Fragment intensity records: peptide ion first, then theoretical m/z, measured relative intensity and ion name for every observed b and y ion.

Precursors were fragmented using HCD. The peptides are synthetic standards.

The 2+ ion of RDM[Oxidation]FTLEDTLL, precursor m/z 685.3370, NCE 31
- 132.102 <18> y1
- 245.186 <50> y2
- 272.135 <3> b2
- 334.147 <12> b5++
- 390.689 <7> b6++
- 419.171 <5> b3
- 455.210 <17> b7++
- 512.724 <5> b8++
- 563.248 <49> b9++
- 566.239 <15> b4
- 667.287 <41> b5
- 780.371 <85> b6
- 909.413 <53> b7
- 1024.440 <65> b8
- 1125.488 <100> b9
- 1238.572 <13> b10

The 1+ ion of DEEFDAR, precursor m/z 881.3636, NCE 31
- 175.119 <18> y1
- 245.077 <11> b2
- 246.156 <100> y2
- 361.183 <4> y3
- 374.119 <16> b3
- 508.251 <10> y4
- 636.215 <3> b5
- 637.294 <12> y5
- 766.337 <28> y6

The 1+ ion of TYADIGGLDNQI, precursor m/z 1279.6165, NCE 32
- 260.160 <12> y2
- 265.118 <42> b2
- 336.155 <13> b3
- 374.203 <11> y3
- 451.182 <100> b4
- 489.230 <4> y4
- 564.266 <18> b5
- 621.288 <9> b6
- 659.336 <4> y6
- 678.309 <26> b7
- 716.357 <13> y7
- 791.393 <10> b8
- 829.441 <6> y8
- 906.420 <8> b9
- 1015.505 <3> y10
- 1020.463 <4> b10
- 1148.522 <6> b11

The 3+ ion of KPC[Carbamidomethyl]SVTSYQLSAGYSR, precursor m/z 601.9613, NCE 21
- 175.119 <1> y1
- 262.151 <4> y2
- 320.656 <6> y6++
- 377.198 <11> y7++
- 386.186 <1> b3
- 425.214 <7> y3
- 441.227 <6> y8++
- 462.218 <7> b8++
- 473.218 <1> b4
- 482.236 <58> y4
- 522.759 <3> y9++
- 526.247 <46> b9++
- 553.273 <45> y5
- 572.286 <4> b5
- 582.790 <27> b10++
- 616.799 <2> y11++
- 626.306 <17> b11++
- 640.305 <100> y6
- 661.824 <4> b12++
- 673.334 <7> b6
- 690.335 <3> b13++
- 753.389 <48> y7
- 760.366 <20> b7
- 881.448 <10> y8
- 923.429 <16> b8
- 1051.488 <25> b9
- 1164.572 <3> b10

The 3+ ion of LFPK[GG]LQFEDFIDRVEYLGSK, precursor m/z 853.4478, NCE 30
- 147.113 <7> y1
- 261.160 <14> b2
- 291.166 <7> y3
- 404.250 <3> y4
- 476.267 <10> y8++
- 567.314 <7> y5
- 663.856 <14> y11++
- 859.425 <7> y14++
- 923.455 <14> y15++
- 979.997 <38> y16++
- 1101.066 <10> y17++
- 1149.592 <100> y18++

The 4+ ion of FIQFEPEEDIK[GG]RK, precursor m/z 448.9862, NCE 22
- 147.113 <1> y1
- 261.160 <5> b2
- 329.722 <5> y4++
- 376.872 <24> y8+++
- 387.235 <1> y5++
- 389.218 <17> b3
- 451.756 <7> y6++
- 516.278 <7> y7++
- 536.287 <16> b4
- 564.804 <100> y8++
- 629.325 <1> y9++
- 665.329 <3> b5
- 902.505 <1> y6

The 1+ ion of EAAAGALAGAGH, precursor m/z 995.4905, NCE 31
- 156.077 <43> y1
- 213.098 <30> y2
- 284.135 <27> y3
- 341.157 <100> y4
- 400.183 <23> b5
- 412.194 <96> y5
- 471.220 <37> b6
- 525.278 <46> y6
- 584.304 <33> b7
- 596.315 <20> y7
- 653.337 <28> y8
- 724.374 <14> y9
- 783.400 <15> b10
- 795.411 <17> y10
- 840.421 <13> b11

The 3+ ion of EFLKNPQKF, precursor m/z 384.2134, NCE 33
- 166.086 <80> y1
- 260.150 <100> y4++
- 277.118 <6> b2
- 294.181 <93> y2
- 381.219 <34> y6++
- 422.240 <20> y3
- 437.761 <16> y7++
- 519.293 <97> y4
- 633.336 <28> y5
- 761.430 <13> y6
- 874.515 <2> y7

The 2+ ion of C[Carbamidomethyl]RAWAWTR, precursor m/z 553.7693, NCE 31
- 175.119 <92> y1
- 267.145 <5> y4++
- 276.167 <17> y2
- 317.139 <24> b2
- 462.246 <30> y3
- 473.754 <6> y7++
- 533.283 <48> y4
- 574.255 <5> b4
- 645.293 <53> b5
- 719.362 <60> y5
- 790.399 <100> y6
- 831.372 <55> b6
- 932.420 <33> b7

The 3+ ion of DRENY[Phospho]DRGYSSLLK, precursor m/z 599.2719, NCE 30
- 147.113 <62> y1
- 260.197 <28> y2
- 272.135 <3> b2
- 401.178 <2> b3
- 462.269 <13> y8++
- 515.193 <8> b7++
- 543.704 <4> b8++
- 547.345 <2> y5
- 625.235 <4> b9++
- 641.297 <3> y10++
- 668.751 <8> b10++
- 712.267 <45> b11++
- 762.840 <8> y12++
- 767.430 <3> y7
- 768.809 <97> b12++
- 825.351 <100> b13++
- 873.277 <14> b6

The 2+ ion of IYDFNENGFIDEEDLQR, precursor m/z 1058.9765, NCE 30
- 175.119 <25> y1
- 277.155 <21> b2
- 303.178 <18> y2
- 392.182 <66> b3
- 416.262 <48> y3
- 531.289 <31> y4
- 539.250 <3> b4
- 653.293 <4> b5
- 660.331 <20> y5
- 782.336 <8> b6
- 789.374 <56> y6
- 904.401 <100> y7
- 1017.485 <70> y8
- 1164.553 <30> y9
- 1221.575 <70> y10
- 1335.618 <34> y11
- 1464.660 <10> y12
- 1578.703 <12> y13